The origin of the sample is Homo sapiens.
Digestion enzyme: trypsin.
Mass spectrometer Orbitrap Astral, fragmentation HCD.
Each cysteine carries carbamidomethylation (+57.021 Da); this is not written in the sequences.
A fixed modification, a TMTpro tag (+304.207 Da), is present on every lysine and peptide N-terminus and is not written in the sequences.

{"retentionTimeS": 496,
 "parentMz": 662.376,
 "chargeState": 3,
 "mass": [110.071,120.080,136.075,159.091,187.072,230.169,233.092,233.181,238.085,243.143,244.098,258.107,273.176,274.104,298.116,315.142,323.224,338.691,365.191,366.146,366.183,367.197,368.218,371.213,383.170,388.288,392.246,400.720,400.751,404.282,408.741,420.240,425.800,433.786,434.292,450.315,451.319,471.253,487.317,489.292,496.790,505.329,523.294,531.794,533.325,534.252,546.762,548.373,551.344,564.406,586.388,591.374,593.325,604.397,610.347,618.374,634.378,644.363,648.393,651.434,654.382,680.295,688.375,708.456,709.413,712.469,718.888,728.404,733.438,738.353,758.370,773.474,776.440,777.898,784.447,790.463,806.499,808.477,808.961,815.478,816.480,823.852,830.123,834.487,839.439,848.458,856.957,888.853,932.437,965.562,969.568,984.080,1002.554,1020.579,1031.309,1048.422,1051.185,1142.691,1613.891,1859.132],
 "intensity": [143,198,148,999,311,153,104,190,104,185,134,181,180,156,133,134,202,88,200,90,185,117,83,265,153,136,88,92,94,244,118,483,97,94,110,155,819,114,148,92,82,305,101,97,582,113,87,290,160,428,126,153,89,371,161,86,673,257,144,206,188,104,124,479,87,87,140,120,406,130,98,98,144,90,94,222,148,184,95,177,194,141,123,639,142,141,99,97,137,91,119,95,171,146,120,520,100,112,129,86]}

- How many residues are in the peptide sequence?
  Peptide length = 12 residues.

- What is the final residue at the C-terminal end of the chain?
  Lysine [K].

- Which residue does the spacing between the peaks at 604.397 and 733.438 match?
  Taking the difference yields 129.041, in agreement with glutamate (E), residue mass 129.043.

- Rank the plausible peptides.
  VTVETWQEGSLK
Posterior probability: 99%

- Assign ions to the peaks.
  159.091 = imm(W), 274.104 = int. EGS, 404.282 = b1+, 434.292 = y1-NH3+, 451.319 = y1+, 487.317 = b2-H2O+, 505.329 = b2+, 564.406 = y2+, 586.388 = b3-H2O+, 604.397 = b3+, 651.434 = y3+, 708.456 = y4+, 733.438 = b4+, 816.480 = b5-H2O+, 834.487 = b5+, 965.562 = y6+, 1002.554 = b6-H2O+

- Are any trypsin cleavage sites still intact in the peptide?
  No missed sites.

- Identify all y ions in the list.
  y1, y2, y3, y4 and y6.

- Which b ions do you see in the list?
  b1, b2, b3, b4 and b5.

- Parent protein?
  Glutathione S-transferase P (GSTP1, P09211), residues 34 to 45.